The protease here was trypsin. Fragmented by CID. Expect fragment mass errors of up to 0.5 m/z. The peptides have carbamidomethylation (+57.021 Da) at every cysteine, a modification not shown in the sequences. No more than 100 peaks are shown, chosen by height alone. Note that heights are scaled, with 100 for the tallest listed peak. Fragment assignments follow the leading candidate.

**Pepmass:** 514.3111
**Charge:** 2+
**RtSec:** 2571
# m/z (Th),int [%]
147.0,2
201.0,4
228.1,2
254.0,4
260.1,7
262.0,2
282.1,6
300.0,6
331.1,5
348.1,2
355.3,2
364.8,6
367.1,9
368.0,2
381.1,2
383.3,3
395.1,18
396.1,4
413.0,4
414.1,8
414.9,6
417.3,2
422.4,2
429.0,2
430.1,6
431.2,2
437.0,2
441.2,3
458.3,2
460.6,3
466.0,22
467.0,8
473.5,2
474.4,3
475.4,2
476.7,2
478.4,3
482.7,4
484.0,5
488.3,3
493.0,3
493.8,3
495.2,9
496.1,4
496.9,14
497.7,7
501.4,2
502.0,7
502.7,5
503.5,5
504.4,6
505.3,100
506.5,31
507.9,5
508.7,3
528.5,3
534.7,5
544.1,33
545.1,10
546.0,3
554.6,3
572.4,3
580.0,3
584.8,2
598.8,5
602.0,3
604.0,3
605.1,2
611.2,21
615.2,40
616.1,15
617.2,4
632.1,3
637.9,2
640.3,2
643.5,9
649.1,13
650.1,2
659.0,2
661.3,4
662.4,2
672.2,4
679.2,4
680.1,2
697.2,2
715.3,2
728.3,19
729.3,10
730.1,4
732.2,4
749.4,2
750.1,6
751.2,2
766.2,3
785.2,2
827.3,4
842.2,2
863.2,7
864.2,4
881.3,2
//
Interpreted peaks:
260.1: y2
331.1: y3
430.1: y4
544.1: y5
615.2: y6
728.3: y7
414.1: y8++
201.0: b2
300.0: b3
697.2: b7
282.1: b3-H2O
395.1: b4-H2O
466.0: b5-H2O
679.2: b7-H2O
505.3: prec-H2O++
396.1: b4-H2O isotope
431.2: y4 isotope
467.0: b5-H2O isotope
545.1: y5 isotope
616.1: y6 isotope
729.3: y7 isotope
Possible sequences:
- EAVLANVALK - confident
Formula: C46H82N12O14 | Monoisotopic mass: 1026.6073 Da | Mass error: +0.3 ppm | Share of listed intensity explained: 49% | Backbone bonds with an ion: 7 of 9 | Precursor neutral mass: 1026.608 Da | Order not fixed by the main ion series: E1-A2, L9-K10